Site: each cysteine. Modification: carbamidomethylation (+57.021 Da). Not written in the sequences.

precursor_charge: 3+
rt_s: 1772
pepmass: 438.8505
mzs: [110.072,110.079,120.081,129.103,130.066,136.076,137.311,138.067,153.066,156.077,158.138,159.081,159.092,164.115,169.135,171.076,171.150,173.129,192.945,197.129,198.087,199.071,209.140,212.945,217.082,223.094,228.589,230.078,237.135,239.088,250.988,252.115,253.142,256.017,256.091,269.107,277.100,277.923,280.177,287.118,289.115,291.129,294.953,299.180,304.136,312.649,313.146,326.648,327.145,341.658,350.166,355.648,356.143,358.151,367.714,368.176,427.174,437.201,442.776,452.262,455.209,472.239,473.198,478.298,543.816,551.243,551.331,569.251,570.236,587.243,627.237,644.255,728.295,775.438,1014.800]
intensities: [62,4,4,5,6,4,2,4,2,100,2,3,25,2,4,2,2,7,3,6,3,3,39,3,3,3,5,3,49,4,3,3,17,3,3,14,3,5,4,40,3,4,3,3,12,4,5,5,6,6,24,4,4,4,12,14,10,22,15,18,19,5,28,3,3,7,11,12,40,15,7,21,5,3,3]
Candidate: HVMSN[+0.9840]TGNWMH
Probability: 95%
Mods: deamidation on N5
Formula: C55H79N17O17S2
Share of listed intensity explained: 63%
Bond coverage: 8 of 10
Protein match: Nucleoporin NUP35 (NUP35, Q8NFH5)
Protein positions: 202-212
Organism: Homo sapiens
Order not shown by the fragments: H1-V2, T6-G7
Ions assigned: [(156.08, "y1"), (110.07, "immonium H"), (237.14, "b2"), (287.12, "y2"), (570.24, "b5"), (209.14, "a2"), (473.20, "y3"), (159.09, "immonium W"), (350.17, "b3-H2O"), (437.20, "b4-H2O"), (455.21, "b4"), (587.24, "y4"), (368.18, "b3"), (269.11, "y2-H2O"), (627.24, "y5-NH3"), (358.15, "int. GNW"), (355.65, "b7-H2O(2+)"), (356.14, "b7-NH3(2+)"), (138.07, "y1-H2O"), (217.08, "int. N[+0.9840]T"), (199.07, "int. N[+0.9840]T-H2O")]

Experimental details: Sample species: Homo sapiens. Fragmentation used: HCD.